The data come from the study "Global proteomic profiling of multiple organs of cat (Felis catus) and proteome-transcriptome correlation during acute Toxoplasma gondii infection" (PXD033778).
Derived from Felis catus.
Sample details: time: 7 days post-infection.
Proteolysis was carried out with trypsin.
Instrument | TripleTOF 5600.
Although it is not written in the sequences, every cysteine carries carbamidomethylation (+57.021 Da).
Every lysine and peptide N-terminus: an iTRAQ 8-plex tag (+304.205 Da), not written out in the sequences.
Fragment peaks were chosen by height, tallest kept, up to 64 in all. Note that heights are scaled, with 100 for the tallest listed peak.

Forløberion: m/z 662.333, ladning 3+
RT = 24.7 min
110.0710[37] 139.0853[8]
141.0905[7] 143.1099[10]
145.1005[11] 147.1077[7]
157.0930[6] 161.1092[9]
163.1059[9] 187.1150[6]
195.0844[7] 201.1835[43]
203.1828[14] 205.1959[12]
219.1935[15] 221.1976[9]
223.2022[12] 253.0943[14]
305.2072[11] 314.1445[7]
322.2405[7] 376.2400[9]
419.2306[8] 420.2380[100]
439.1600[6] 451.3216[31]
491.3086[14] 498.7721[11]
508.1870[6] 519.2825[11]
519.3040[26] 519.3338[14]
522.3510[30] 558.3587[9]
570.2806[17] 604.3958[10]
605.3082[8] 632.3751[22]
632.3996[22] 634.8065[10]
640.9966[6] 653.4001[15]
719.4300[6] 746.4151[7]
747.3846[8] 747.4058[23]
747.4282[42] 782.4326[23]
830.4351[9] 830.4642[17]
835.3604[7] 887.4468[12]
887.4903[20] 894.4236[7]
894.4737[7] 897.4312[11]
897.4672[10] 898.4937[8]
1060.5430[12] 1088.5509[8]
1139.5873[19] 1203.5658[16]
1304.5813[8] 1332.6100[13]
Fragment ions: 420.2380 b1, 747.4282 b4, 110.0710 immonium H, 451.3216 y1, 522.3510 y2, 519.3040 b2, 782.4326 y4, 632.3996 b3, 830.4642 b5-CH4SO, 1203.5658 b8, 653.4001 y3, 253.0943 internal-HD, 491.3086 a2, 1332.6100 b9, 1060.5430 a7, 604.3958 a3, 897.4672 y5, 1088.5509 b7, 719.4300 a4, 439.1600 internal-GHDE
Match: DVLDM(+15.99)GHDEMAK - confident
Modified residues: oxidation on M5
Intensity explained: 48%
Bonds covered: 9 of 11
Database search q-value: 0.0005
Taxon: Felis catus